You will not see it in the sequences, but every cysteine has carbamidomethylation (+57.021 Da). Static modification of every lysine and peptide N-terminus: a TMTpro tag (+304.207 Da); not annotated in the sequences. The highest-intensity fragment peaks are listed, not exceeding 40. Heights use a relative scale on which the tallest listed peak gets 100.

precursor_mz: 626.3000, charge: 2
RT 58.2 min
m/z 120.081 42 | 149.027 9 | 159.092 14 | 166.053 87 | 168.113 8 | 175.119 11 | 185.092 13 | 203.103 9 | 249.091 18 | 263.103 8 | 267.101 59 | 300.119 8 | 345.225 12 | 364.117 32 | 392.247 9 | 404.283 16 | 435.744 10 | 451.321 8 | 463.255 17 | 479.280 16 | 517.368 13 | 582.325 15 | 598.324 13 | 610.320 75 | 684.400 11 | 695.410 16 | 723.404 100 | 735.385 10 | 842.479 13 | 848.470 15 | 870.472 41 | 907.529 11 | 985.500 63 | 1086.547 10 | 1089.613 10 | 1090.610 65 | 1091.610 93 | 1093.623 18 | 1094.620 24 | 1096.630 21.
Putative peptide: SSMLFDTM(ox) (prob. 0.99)
Mods: oxidation on M8
Chemical formula: C47[13C]7H87N9[15N]2O18S2
Monoisotopic mass: 1250.5848 Da
Precursor error: +0.6 ppm
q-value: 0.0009
Protein: Microtubule-associated protein 1B (Map1b, P14873)
Organism: Mus musculus
Neutral mass: 1250.585 Da
Cleavage: one end was not made by the enzyme
Assigned peaks:
y1 166.05
y2 267.10
b1 392.25
b2 479.28
b3 610.32
b4 723.40
b5 870.47
b6 985.50
b7 1086.55
y2-64 203.10
y2-18 249.09
y3-18 364.12
a3 582.33
a4 695.41
a5 842.48
int. FD 263.10
immonium F 120.08

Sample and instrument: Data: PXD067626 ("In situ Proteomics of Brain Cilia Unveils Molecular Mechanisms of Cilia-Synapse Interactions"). The sample was prepared from Mus musculus. Experimental condition: extract: streptavidin-enriched biotinylated proteins; fraction: fraction 6. Protease for the digest: trypsin. The experiment used HCD for fragmentation.